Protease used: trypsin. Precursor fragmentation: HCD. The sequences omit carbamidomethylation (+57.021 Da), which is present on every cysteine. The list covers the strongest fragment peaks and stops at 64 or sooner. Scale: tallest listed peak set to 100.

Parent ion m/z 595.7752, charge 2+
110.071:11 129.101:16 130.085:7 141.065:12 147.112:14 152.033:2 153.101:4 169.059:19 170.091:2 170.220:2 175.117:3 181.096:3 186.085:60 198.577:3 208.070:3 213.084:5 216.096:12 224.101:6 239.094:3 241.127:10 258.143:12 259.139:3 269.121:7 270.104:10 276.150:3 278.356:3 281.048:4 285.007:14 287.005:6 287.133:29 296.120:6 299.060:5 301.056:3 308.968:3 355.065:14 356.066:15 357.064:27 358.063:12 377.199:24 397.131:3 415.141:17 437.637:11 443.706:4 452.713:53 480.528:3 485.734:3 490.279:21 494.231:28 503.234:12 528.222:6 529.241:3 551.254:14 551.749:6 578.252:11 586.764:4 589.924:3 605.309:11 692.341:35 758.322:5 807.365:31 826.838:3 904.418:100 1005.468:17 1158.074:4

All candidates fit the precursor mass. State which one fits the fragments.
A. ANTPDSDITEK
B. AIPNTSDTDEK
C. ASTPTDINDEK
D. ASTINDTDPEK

The answer is A, ANTPDSDITEK. Matched b and y ions stand at 13 for A, 2 for B, 2 for C and 2 for D.

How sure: 99%
What each peak is:
- 147.11: y1 +K
- 276.15: y2 +E
- 377.20: y3 +T
- 490.28: y4 +I
- 605.31: y5 +D
- 692.34: y6 +S
- 807.37: y7 +D
- 904.42: y8 +P
- 452.71: y8 2+
- 1005.47: y9 +T
- 503.23: y9 2+
- 186.09: b2 +AN
- 287.13: b3 +T
- 129.10: y1-H2O
- 130.09: y1-NH3
- 258.14: y2-H2O
- 443.71: y8-H2O 2+
- 494.23: y9-H2O 2+
- 551.25: y10-H2O 2+
- 551.75: y10-NH3 2+
- 169.06: b2-NH3
- 269.12: b3-H2O
- 270.10: b3-NH3
- 259.14: a3
- 586.76: precursor-H2O 2+
- 213.08: internal-PD
- 216.10: internal-NT
- 415.14: internal-PDSD
- 528.22: internal-PDSDI